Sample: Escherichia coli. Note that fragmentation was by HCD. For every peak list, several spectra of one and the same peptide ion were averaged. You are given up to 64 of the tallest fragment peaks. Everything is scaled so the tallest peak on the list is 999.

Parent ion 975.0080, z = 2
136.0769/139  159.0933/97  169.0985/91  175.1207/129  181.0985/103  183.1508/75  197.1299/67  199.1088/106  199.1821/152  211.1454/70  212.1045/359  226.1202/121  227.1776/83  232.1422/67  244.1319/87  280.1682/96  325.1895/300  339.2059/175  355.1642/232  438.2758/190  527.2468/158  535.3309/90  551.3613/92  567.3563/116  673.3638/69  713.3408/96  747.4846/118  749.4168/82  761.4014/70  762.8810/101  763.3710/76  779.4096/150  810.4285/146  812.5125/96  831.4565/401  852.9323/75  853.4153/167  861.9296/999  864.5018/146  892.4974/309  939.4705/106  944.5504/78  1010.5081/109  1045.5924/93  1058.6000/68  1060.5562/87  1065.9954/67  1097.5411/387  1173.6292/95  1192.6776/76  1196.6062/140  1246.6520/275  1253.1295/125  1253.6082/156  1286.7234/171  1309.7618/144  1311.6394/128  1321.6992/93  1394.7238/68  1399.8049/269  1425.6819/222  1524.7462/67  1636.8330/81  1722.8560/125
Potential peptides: {"LIPTVNDVSAEHEQALGR": "99%"}
Formula: C83H137N25O29
Monoisotopic mass: 1948.0014 Da
Share of listed intensity explained: 38%
Bonds covered: 12 of 17
Protein's organism: Escherichia coli
Stretches of unproven order: P3-T4, E13-L16
Peaks accounted for:
y1	175.1207
a2	199.1821
b2	227.1776
y2	232.1422
PTVND internal	527.2468
y6	673.3638
y13++	713.3408
y14++	762.8810
y14++ isotope	763.3710
y7	810.4285
y16-H2O++	852.9323
y16-NH3++	853.4153
y16++	861.9296
y8	939.4705
y9	1010.5081
y10	1097.5411
y11	1196.6062
y12	1311.6394
y13	1425.6819
y14	1524.7462
y16	1722.8560